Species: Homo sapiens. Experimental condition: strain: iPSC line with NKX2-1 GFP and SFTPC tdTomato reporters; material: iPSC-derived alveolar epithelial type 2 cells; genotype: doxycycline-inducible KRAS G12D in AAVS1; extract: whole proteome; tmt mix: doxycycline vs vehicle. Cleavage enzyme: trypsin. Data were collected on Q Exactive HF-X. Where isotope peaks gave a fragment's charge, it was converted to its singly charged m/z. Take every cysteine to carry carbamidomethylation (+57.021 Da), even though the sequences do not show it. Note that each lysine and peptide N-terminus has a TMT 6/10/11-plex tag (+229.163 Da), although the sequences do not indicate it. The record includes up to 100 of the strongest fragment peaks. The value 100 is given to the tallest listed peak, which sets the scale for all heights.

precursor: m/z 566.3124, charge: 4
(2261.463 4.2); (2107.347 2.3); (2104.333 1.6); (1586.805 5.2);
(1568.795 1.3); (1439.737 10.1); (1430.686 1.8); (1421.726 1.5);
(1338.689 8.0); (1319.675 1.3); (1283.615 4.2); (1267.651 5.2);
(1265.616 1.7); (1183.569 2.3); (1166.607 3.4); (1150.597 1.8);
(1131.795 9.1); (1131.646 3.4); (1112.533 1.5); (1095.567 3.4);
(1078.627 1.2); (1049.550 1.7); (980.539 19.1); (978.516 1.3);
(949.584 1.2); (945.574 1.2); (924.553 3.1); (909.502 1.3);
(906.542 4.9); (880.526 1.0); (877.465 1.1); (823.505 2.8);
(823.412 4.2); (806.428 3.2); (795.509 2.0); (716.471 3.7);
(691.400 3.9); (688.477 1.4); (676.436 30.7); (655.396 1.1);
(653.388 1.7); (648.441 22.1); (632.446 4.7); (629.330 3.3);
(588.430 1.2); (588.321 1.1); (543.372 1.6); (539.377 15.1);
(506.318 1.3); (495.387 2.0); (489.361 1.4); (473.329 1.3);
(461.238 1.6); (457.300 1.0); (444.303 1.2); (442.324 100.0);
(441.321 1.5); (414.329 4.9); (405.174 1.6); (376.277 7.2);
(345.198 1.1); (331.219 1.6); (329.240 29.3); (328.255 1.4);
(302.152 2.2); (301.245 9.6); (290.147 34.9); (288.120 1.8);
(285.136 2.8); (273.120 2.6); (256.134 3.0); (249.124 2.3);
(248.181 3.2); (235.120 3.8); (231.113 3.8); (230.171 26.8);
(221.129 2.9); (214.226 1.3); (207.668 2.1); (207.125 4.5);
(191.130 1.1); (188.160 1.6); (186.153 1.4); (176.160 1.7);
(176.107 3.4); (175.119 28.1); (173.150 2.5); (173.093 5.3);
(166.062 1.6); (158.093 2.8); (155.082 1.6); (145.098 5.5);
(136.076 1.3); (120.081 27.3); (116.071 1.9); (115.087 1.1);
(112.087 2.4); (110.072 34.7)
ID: VIPHFTATADAFKDDR
Probability correct: 0.99
Mods: only the fixed ones
Elemental formula: C97[13C]8H162N24[15N]2O29
Mass error: -0.2 ppm
Protein: Protein disulfide-isomerase A5 (PDIA5, Q14554)
Residues: 432-447
Neutral mass: 2261.220 Da
Assigned peaks: 110.07 = Imm-H | 112.09 = Imm-R-NH3 | 120.08 = Imm-F | 145.10 = int. TA-CO | 155.08 = int. TA-H2O | 158.09 = y1-NH3 | 173.09 = int. TA | 175.12 = y1 | 207.13 = int. PH-CO | 221.13 = int. FT-CO | 230.17 = intact tag | 231.11 = int. FT-H2O | 235.12 = int. PH | 249.12 = int. FT | 273.12 = y2-NH3 | 285.14 = int. HF | 288.12 = int. TAD | 290.15 = y2 | 301.25 = a1 | 329.24 = b1 | 405.17 = y3 | 414.33 = a2 | 442.32 = b2 | 539.38 = b3 | 588.32 = int. KDD | 648.44 = a4 | 676.44 = b4 | 691.40 = int. DAFK | 795.51 = a5 | 823.51 = b5 | 906.54 = b6-H2O | 909.50 = y5 | 924.55 = b6 | 980.54 = y6 | 1078.63 = b8-H2O | 1095.57 = y7 | 1166.61 = y8 | 1267.65 = y9 | 1338.69 = y10 | 1421.73 = y11-H2O | 1439.74 = y11 | 1568.80 = y12-H2O | 1586.81 = y12